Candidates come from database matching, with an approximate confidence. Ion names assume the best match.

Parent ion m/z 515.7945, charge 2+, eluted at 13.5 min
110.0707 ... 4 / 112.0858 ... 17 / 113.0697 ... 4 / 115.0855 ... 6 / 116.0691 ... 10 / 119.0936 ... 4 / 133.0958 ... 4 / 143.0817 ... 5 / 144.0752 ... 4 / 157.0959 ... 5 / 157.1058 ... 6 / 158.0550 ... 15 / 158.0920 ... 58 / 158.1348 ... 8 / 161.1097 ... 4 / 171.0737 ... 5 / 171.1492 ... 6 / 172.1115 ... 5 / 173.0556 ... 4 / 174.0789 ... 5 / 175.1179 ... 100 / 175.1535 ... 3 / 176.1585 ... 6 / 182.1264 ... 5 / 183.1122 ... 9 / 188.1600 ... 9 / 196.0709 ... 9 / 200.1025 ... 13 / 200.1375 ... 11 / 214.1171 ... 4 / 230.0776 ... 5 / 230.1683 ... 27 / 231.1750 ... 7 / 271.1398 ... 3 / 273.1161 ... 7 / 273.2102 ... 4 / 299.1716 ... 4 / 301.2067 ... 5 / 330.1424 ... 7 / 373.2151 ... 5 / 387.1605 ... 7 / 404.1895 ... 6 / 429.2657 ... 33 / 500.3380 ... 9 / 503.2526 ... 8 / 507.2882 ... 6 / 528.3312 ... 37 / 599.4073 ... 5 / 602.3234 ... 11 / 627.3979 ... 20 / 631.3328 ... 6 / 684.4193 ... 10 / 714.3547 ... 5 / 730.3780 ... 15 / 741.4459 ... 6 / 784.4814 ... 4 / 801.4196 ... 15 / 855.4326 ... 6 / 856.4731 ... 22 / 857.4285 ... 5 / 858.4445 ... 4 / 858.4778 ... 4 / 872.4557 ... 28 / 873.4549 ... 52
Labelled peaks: y1 = 175.1179, y4 = 404.1895, y5 = 503.2526, y6 = 602.3234, y7 = 730.3780, b1 = 301.2067, b2 = 429.2657, b3 = 528.3312, b4 = 627.3979, b5 = 684.4193, b6 = 741.4459, b7 = 856.4731, y1-H2O = 157.1058, y1-NH3 = 158.0920, y2-NH3 = 273.1161, y3-NH3 = 330.1424, y4-NH3 = 387.1605, a1 = 273.2102, a3 = 500.3380, a4 = 599.4073, parent-NH3 2+ = 507.2882, int. VG = 157.0959, int. GD = 173.0556, int. VGG = 214.1171, int. GGD = 230.0776, imm(R-NH3) = 112.0858, whole tag = 230.1683
Best hit: [+229.1629]-AQVVGGDR
Posterior probability: 99%
Formula: C40[13C]4H76N13[15N]O14
Theoretical neutral mass: 1029.5770 Da
Share of listed intensity explained: 60%
Bond coverage: 7 of 7
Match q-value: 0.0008
Protein: PDZ domain-containing protein (HaLaN_10767, A0A699Z5Q6)
Protein positions: 85-92
Observed mass: 1029.574 Da

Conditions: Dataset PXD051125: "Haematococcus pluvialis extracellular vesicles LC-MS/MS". The sample: organism: Haematococcus pluvialis; material: extracellular vesicles from culture medium; treatment: high light (350 µmol/m2/s) and sodium acetate (45 mM) stress; extract: exosome protein extraction kit, tryptic peptides; method: TMT labelling, HPLC fractionation, LC-MS/MS. enzyme=trypsin.